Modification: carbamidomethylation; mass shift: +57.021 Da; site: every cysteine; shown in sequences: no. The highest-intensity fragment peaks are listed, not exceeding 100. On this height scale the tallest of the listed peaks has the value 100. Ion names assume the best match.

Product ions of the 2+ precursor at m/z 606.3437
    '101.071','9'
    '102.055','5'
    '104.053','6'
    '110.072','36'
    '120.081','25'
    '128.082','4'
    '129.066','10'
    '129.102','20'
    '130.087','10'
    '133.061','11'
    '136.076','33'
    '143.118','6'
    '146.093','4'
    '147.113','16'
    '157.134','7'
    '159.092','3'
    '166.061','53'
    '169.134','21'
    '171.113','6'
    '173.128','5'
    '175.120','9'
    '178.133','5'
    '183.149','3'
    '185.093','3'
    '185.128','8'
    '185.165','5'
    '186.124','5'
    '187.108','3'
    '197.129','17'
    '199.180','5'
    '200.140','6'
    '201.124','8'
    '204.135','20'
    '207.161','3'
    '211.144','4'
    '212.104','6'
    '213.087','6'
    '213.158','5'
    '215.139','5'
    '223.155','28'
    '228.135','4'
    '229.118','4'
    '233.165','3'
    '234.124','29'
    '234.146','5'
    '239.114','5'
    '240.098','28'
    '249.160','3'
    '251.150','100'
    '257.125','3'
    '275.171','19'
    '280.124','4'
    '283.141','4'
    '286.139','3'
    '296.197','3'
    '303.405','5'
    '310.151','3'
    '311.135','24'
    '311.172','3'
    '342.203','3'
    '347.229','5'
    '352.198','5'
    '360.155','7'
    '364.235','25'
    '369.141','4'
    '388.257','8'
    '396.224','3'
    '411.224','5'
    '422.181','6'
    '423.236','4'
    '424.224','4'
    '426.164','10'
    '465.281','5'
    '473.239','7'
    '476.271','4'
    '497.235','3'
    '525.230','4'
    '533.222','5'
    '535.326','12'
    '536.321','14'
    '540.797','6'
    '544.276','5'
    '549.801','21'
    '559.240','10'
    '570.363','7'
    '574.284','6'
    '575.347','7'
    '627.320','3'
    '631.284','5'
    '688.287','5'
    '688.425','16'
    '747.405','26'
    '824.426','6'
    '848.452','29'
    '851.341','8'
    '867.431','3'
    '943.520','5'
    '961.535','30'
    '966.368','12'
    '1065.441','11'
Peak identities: 101.071 internal AG-CO | 110.072 imm(H) | 120.081 imm(F) | 129.066 internal AG | 129.102 y1-H2O | 130.087 y1-NH3 | 147.113 y1 | 157.134 internal LA-CO | 185.093 internal PD-CO | 185.128 internal LA | 186.124 y2-H2O | 187.108 y2-NH3 | 197.129 internal LT-H2O | 204.135 y2 | 213.087 internal PD | 215.139 internal LT | 223.155 a2 | 251.150 b2 | 275.171 y3 | 352.198 internal HLT | 360.155 internal PDF | 364.235 b3 | 388.257 y4 | 465.281 b4 | 473.239 internal PDFL | 535.326 y5 | 540.797 y10-H2O²⁺ | 544.276 internal PDFLA | 549.801 y10²⁺ | 747.405 y7 | 824.426 b7 | 848.452 y8 | 943.520 y9-H2O | 961.535 y9
Best candidate: IHLTPDFLAGK (confidence 70%); IHLTPDFIAGK (confidence 30%)
Neutral mass: 1210.673 Da

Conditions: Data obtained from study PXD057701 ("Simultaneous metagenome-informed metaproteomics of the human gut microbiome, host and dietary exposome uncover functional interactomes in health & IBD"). Species listed for the study: Homo sapiens and Mus musculus. enzyme=trypsin. Precursor fragmentation: HCD.